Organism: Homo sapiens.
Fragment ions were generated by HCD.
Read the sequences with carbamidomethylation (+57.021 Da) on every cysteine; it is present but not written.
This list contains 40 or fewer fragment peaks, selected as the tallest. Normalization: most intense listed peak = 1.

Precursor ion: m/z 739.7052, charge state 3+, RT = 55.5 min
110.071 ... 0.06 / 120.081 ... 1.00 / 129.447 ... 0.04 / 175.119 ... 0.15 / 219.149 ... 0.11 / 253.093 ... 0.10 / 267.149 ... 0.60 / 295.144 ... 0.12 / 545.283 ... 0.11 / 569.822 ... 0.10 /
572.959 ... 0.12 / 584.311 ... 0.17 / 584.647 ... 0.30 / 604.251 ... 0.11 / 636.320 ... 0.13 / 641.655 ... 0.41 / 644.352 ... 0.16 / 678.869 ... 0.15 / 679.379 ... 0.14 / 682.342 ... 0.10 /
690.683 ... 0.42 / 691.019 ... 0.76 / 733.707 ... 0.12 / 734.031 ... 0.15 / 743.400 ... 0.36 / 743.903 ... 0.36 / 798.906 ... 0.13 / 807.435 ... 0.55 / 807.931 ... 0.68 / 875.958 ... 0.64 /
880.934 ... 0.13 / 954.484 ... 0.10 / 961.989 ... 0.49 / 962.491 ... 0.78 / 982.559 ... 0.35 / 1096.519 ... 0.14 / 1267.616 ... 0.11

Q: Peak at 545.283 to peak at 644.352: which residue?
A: A gap of 99.069 fits valine (V), residue mass 99.068.

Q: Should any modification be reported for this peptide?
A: No, none.

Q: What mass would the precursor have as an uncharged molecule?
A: From (m/z − 1.00728) × 3 we get 2216.094 Da.

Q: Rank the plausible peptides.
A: FFGDHQEAFRPGAIVSPWR
Confidence in the match: almost certain

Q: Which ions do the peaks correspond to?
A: 120.081 (imm F), 962.491 (y17^2+ isotope), 691.019 (y18^3+ isotope), 807.931 (y14^2+ isotope), 875.958 (y15^2+), 267.149 (a2), 807.435 (y14^2+), 961.989 (y17^2+), 690.683 (y18^3+), 641.655 (y17^3+), 743.903 (y13^2+ isotope), 743.400 (y13^2+), 982.559 (y9), 644.352 (y5), 734.031 (precursor-17^3+), 175.119 (y1), 678.869 (y12^2+), 798.906 (y14-17^2+), 295.144 (b2), 733.707 (precursor-18^3+), 545.283 (y4), 604.251 (b5), 569.822 (y10^2+), 253.093 (int DH), 110.071 (imm H)